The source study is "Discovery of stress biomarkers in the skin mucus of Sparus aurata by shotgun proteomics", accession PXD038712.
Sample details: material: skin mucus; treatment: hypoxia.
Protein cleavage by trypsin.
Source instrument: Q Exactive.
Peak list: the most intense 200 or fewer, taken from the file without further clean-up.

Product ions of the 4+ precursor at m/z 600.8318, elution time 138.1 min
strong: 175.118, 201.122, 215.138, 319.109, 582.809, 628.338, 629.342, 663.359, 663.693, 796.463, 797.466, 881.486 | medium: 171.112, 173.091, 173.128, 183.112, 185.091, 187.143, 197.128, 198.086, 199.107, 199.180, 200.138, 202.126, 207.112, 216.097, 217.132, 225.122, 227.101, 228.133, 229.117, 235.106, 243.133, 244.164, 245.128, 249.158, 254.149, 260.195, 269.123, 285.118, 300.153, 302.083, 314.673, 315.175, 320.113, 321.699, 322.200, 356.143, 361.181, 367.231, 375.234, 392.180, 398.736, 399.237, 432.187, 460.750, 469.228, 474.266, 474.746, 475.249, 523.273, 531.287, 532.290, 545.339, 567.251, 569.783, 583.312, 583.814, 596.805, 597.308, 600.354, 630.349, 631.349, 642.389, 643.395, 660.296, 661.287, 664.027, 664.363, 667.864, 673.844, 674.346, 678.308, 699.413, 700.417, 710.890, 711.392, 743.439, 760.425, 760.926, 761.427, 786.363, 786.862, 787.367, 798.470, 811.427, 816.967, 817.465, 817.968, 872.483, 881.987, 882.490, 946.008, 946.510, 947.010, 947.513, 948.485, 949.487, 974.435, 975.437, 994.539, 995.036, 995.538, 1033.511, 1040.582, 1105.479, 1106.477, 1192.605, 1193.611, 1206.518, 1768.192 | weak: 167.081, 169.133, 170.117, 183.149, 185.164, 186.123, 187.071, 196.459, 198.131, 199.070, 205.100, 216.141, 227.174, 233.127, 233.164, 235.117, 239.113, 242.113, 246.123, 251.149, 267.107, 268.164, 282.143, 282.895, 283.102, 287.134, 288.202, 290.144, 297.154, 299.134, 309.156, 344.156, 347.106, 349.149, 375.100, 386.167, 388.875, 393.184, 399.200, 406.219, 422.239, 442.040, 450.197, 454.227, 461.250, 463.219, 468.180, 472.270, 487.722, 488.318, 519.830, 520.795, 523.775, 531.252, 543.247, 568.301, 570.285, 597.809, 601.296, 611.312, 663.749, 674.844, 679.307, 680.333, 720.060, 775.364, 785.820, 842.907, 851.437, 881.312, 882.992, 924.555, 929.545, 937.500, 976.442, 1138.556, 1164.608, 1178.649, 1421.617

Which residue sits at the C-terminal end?
Residue: arginine (R).

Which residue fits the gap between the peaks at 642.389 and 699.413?
The residue mass of glycine (G) is 57.021, which matches the gap of 57.024.

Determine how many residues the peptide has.
Number of residues: 22.

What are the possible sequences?
1. ELGLPEEIVSRHPFPGPGLSIR [99%]

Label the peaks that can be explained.
175.118 y1
288.202 y2
375.234 y3
488.318 y4
545.339 y5
642.389 y6
321.699 y6++
699.413 y7
796.463 y8
398.736 y8++
472.270 y9++
1040.582 y10
520.795 y10++
710.890 y13++
474.266 y13+++
760.425 y14++
816.967 y15++
881.486 y16++
946.008 y17++
994.539 y18++
663.359 y18+++
720.060 y20+++
243.133 b2
300.153 b3
872.483 y16-H2O++
937.500 y17-NH3++
225.122 b2-H2O
282.143 b3-H2O
948.485 b18-NH3++
215.138 a2
268.164 int(GLP)
309.156 int(PGPG)
356.143 int(PEE)
399.200 int(PFPG)
422.239 int(PGPGL)
469.228 int(LPEE)
216.141 a2 isotope
322.200 y6++ isotope
399.237 y8++ isotope
643.395 y6 isotope
663.693 y18+++ isotope
664.027 y18+++ 2nd isotope
664.363 y18+++ 3rd isotope
700.417 y7 isotope
711.392 y13++ isotope
760.926 y14++ isotope
761.427 y14++ 2nd isotope
797.466 y8 isotope
798.470 y8 2nd isotope
817.465 y15++ isotope
817.968 y15++ 2nd isotope
881.987 y16++ isotope
882.490 y16++ 2nd isotope
882.992 y16++ 3rd isotope
946.510 y17++ isotope
947.010 y17++ 2nd isotope
947.513 y17++ 3rd isotope
995.036 y18++ isotope
995.538 y18++ 2nd isotope